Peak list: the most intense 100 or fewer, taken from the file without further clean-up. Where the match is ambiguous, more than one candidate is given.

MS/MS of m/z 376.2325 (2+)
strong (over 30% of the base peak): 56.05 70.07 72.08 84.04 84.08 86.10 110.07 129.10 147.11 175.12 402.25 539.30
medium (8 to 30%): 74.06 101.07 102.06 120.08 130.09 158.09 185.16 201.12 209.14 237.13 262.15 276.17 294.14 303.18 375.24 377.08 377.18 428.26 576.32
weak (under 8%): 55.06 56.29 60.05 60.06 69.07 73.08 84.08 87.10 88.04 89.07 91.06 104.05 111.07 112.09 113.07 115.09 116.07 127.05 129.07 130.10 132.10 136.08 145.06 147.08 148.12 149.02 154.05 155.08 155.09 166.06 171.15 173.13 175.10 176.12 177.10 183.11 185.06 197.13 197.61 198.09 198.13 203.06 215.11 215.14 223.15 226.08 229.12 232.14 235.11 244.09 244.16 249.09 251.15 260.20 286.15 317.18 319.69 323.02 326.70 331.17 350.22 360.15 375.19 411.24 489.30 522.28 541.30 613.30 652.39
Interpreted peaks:
| m/z | ion |
|---|---|
| 175.12 | y1 |
| 232.14 | y2 |
| 402.25 | y4 |
| 652.39 | y6 |
| 326.70 | y6++ |
| 237.13 | b2 |
| 350.22 | b3 |
| 158.09 | y1-NH3 |
| 215.11 | y2-NH3 |
| 209.14 | a2 |
| 72.08 | V immonium |
| 86.10 | L/I immonium |
| 110.07 | H immonium |
| 112.09 | R-NH3 immonium |
| 73.08 | V immonium iso1 |
| 87.10 | L/I immonium iso1 |
| 111.07 | H immonium iso1 |
| 176.12 | y1 iso1 |
First choice: VHILGGR (strong)
Mods: none; Elemental formula: C33H58N12O8; Backbone bonds with an ion: 5 of 6

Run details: In terms of species, the sample is from Rattus norvegicus. Conditions of this sample: material: bone marrow mesenchymal stem cells (lysate); pull-down: IgG control; extract: immunoprecipitate. The protein sample was treated with trypsin for digestion. Spectra were acquired on Q Exactive. Charge deconvolution was applied to those fragments whose charge was readable.